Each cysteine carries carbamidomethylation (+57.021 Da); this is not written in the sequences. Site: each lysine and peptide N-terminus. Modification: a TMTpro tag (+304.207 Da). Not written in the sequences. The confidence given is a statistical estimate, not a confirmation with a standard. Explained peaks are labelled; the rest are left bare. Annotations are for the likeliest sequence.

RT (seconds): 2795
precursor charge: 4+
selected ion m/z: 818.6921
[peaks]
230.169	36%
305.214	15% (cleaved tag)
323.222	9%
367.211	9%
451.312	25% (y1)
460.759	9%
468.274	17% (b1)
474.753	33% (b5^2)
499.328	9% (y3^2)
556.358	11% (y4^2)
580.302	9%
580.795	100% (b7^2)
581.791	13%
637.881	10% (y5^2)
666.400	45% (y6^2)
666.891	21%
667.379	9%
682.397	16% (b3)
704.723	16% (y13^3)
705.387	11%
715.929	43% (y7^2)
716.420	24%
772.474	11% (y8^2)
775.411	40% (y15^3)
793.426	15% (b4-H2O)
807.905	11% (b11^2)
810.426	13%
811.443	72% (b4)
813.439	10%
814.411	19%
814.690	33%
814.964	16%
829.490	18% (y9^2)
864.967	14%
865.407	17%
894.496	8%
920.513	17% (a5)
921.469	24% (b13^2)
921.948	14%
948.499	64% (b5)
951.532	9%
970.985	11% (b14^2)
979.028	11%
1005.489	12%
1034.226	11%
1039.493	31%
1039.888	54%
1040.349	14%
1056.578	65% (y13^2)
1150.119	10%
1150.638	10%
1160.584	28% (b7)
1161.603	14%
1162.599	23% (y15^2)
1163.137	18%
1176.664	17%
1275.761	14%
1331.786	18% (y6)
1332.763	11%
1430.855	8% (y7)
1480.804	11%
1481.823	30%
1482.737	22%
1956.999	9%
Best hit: YLTEHPDPNNENIVGYNNKK, probability 0.99
Formula: C127[13C]21H230N32[15N]6O44
Theoretical neutral mass: 3270.7455 Da
Mass error: -1.9 ppm
Matched intensity: 56%
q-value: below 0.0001
Precursor neutral mass: 3270.739 Da

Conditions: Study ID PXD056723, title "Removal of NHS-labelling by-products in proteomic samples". The study's record names Homo sapiens and Bos taurus. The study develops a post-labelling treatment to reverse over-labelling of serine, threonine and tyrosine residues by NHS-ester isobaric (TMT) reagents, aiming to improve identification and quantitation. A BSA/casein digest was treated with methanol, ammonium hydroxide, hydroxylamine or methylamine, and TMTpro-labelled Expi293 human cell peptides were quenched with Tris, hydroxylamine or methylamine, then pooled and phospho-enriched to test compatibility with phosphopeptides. Sample conditions: strain: Expi293; material: cell line tryptic peptides; treatment: Tris quench. Proteins were digested with trypsin. The mass spectrometer used was Orbitrap Ascend, with HCD as the fragmentation method.